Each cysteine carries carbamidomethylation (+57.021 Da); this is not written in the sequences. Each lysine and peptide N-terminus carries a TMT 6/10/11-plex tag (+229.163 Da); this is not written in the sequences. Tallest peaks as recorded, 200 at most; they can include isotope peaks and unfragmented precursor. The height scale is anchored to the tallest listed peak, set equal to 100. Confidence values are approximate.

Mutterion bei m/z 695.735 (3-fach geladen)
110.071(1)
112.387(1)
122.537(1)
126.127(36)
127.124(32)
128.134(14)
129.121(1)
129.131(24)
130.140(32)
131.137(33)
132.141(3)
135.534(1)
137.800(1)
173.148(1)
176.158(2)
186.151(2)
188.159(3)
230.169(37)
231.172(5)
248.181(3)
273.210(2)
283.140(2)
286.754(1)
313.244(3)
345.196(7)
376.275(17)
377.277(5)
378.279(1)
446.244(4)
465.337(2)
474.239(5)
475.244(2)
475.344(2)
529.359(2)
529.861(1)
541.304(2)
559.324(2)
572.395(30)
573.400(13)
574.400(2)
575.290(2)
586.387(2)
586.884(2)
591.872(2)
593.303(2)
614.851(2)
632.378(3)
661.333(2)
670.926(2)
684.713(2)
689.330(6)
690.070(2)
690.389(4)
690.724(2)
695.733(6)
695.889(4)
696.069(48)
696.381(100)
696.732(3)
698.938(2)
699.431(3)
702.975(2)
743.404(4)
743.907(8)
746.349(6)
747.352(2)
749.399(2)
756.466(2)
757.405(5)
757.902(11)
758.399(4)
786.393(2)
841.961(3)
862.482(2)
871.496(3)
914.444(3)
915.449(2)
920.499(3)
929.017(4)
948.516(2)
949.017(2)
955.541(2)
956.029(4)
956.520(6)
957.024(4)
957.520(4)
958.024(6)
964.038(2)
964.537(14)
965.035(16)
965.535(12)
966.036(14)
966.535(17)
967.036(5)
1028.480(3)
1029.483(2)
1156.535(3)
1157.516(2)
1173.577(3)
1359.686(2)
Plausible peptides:
1. DETNGPANQKPVK	0.99
Elemental formula: C82[13C]12H156N21[15N]3O28
Calculated monoisotopic mass: 2084.1835 Da
Share of listed intensity explained: 50%
Backbone bonds with an ion: 11 of 12
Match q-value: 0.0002
From protein: REST corepressor 1 (Rcor1, Q8CFE3)
Protein's organism: Mus musculus
Neutral mass: 2084.183 Da
Residues whose order the peaks leave open: P6-A7
Explained peaks: 376.28 y1, 475.34 y2, 572.40 y3, 465.34 y4^2+, 529.36 y5^2+, 586.39 y6^2+, 698.94 y9^2+, 345.20 b1, 474.24 b2, 575.29 b3, 689.33 b4, 746.35 b5, 914.44 b7, 1028.48 b8, 1156.54 b9, 757.41 b10^2+, 862.48 y12-NH3^2+, 446.24 a2, 661.33 a4, 695.73 precursor^3+, 283.14 internal PAN, 230.17 tag ion, 126.13 reporter, 127.12 reporter, 128.13 reporter, 129.13 reporter, 130.14 reporter, 131.14 reporter, 132.14 reporter iso1, 231.17 tag ion iso1, 377.28 y1 iso1, 378.28 y1 iso2, 475.24 b2 iso1, 529.86 y5^2+ iso1, 573.40 y3 iso1, 574.40 y3 iso2, 586.88 y6^2+ iso1, 747.35 b5 iso1, 915.45 b7 iso1, 1029.48 b8 iso1

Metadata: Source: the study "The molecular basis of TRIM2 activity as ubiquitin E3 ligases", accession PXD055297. Species in the dataset: Homo sapiens and Mus musculus. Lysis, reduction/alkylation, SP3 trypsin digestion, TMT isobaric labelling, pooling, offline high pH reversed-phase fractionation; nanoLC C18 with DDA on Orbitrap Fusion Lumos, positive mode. Enzyme used for proteolysis: trypsin. The spectra were recorded with HCD fragmentation.